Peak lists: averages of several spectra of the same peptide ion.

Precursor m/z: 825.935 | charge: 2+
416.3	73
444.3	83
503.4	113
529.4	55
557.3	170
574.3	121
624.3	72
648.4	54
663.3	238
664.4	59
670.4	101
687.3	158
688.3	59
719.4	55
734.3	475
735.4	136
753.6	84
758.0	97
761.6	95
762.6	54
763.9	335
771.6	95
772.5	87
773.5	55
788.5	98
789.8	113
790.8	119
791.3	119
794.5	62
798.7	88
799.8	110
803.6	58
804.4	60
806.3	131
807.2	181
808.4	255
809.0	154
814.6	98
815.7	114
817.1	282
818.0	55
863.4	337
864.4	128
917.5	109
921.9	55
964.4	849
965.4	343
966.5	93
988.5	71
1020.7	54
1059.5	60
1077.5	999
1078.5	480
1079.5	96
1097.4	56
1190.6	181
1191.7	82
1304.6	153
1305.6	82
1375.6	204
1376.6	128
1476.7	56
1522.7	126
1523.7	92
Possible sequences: {"KFANILTEAC(+57.02)SLQR": 0.99}
Monoisotopic mass: 1649.8559 Da | Explained intensity: 66% | Bonds covered: 11 of 13 | Protein match: Acyl-coenzyme A synthetase ACSM3, mitochondrial (Acsm3, Q6SKG1) | Organism: Rattus norvegicus
Peak labels:
416.3	73 "y3"
444.3	83 "b4-NH3"
503.4	113 "unassigned"
529.4	55 "unassigned"
557.3	170 "b5-NH3"
574.3	121 "b5"
624.3	72 "unassigned"
648.4	54 "unassigned"
663.3	238 "y5"
664.4	59 "y5 isotope"
670.4	101 "b6-NH3"
687.3	158 "b6"
688.3	59 "unassigned"
719.4	55 "unassigned"
734.3	475 "y6"
735.4	136 "y6 isotope"
753.6	84 "unassigned"
758.0	97 "unassigned"
761.6	95 "unassigned"
762.6	54 "unassigned"
763.9	335 "unassigned"
771.6	95 "unassigned"
772.5	87 "unassigned"
773.5	55 "unassigned"
788.5	98 "b7"
789.8	113 "unassigned"
790.8	119 "unassigned"
791.3	119 "unassigned"
794.5	62 "unassigned"
798.7	88 "unassigned"
799.8	110 "unassigned"
803.6	58 "unassigned"
804.4	60 "unassigned"
806.3	131 "unassigned"
807.2	181 "unassigned"
808.4	255 "unassigned"
809.0	154 "unassigned"
814.6	98 "unassigned"
815.7	114 "unassigned"
817.1	282 "p-H2O++"
818.0	55 "unassigned"
863.4	337 "y7"
864.4	128 "y7 isotope"
917.5	109 "b8"
921.9	55 "unassigned"
964.4	849 "y8"
965.4	343 "y8 isotope"
966.5	93 "unassigned"
988.5	71 "b9"
1020.7	54 "unassigned"
1059.5	60 "y9-H2O"
1077.5	999 "y9"
1078.5	480 "y9 isotope"
1079.5	96 "unassigned"
1097.4	56 "unassigned"
1190.6	181 "y10"
1191.7	82 "y10 isotope"
1304.6	153 "y11"
1305.6	82 "y11 isotope"
1375.6	204 "y12"
1376.6	128 "y12 isotope"
1476.7	56 "b13"
1522.7	126 "y13"
1523.7	92 "y13 isotope"

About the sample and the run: The sample originates from Rattus norvegicus. Fragmentation by CID. Expect fragment mass errors of up to 0.5 m/z.